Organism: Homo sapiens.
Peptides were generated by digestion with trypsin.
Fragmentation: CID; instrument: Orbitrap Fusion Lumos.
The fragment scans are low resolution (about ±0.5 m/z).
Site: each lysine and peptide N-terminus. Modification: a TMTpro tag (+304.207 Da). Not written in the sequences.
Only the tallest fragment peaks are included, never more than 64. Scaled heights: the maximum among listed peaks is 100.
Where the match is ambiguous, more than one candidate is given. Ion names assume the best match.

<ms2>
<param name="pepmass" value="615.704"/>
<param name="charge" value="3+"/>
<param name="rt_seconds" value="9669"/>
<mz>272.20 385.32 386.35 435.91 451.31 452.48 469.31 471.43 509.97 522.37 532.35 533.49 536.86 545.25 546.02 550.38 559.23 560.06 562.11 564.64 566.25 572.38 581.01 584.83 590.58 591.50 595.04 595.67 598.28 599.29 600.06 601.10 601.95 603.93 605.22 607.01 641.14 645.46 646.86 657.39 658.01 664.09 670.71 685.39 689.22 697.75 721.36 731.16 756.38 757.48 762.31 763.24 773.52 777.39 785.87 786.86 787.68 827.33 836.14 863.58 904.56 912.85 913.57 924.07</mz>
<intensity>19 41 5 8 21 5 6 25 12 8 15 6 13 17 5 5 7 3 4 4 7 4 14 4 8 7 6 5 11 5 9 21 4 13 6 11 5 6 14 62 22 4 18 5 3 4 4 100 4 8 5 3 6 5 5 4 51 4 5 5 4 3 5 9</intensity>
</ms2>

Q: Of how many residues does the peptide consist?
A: 13 amino acid residues.

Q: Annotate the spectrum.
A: b10++ at 731.16 | b9++ at 657.39 | b11++ at 787.68 | y3 at 385.32 | b6++ at 471.43 | b8++ at 601.10 | y2 at 272.20 | y9++ at 545.25 | y4 at 532.35 | b7++ at 536.86 | b4 at 757.48 | b5++ at 435.91 | y5 at 645.46 | y4 13C at 533.49 | y6 at 773.52 | y3 13C at 386.35 | y7 at 904.56

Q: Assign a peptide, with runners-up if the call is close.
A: EPLIIAMQIFLPR, 0.99

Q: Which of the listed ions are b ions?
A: b4, b5, b6, b7, b8, b9, b10 and b11.